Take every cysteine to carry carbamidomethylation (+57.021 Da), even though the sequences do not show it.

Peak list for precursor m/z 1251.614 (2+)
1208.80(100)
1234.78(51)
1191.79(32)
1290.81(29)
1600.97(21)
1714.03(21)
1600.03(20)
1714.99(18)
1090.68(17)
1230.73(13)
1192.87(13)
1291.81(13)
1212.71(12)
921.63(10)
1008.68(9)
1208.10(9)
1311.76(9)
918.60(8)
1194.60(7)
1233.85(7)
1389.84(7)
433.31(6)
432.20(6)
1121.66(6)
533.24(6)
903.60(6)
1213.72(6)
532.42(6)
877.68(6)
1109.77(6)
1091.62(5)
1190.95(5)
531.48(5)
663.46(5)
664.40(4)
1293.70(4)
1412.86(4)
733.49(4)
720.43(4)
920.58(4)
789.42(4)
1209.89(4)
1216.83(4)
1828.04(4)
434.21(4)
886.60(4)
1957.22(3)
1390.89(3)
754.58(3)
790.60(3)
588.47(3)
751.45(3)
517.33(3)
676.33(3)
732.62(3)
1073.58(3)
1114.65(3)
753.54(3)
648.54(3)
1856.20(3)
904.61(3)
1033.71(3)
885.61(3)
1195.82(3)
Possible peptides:
1. DCSIAEINPLVVTGDGNVMALDAK - 0.99
Matched intensity: 46%
Bond coverage: 11 of 23
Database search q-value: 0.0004
Order not shown by the fragments: D1-E6, P9-L10, G16-V18, A20-K24
Matched peaks:
1208.80(100) none
1234.78(51) none
1191.79(32) y12
1290.81(29) y13
1600.97(21) y16 isotope
1714.03(21) y17
1600.03(20) y16
1714.99(18) y17 isotope
1090.68(17) y11
1230.73(13) none
1192.87(13) y12 isotope
1291.81(13) y13 isotope
1212.71(12) b11
921.63(10) none
1008.68(9) none
1208.10(9) none
1311.76(9) b12
918.60(8) y9
1194.60(7) none
1233.85(7) none
1389.84(7) y14
433.31(6) none
432.20(6) none
1121.66(6) none
533.24(6) none
903.60(6) b8
1213.72(6) b11 isotope
532.42(6) none
877.68(6) none
1109.77(6) none
1091.62(5) y11 isotope
1190.95(5) none
531.48(5) none
663.46(5) none
664.40(4) none
1293.70(4) b12-H2O
1412.86(4) b13
733.49(4) none
720.43(4) none
920.58(4) none
789.42(4) b7
1209.89(4) none
1216.83(4) none
1828.04(4) none
434.21(4) none
886.60(4) b8-NH3
1957.22(3) none
1390.89(3) y14 isotope
754.58(3) none
790.60(3) none
588.47(3) none
751.45(3) none
517.33(3) y5
676.33(3) b6
732.62(3) none
1073.58(3) y11-NH3
1114.65(3) none
753.54(3) none
648.54(3) y6
1856.20(3) none
904.61(3) b8 isotope
1033.71(3) y10
885.61(3) b8-H2O
1195.82(3) none

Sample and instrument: Organism: Bacillus subtilis subsp. subtilis str. 168. Sample conditions: strain: 168 trp+; material: cells; extract: Lys-C digest; method: LTQ Orbitrap Elite, CID. The data were collected using CID fragmentation. Fragment m/z values are accurate only to about 0.5.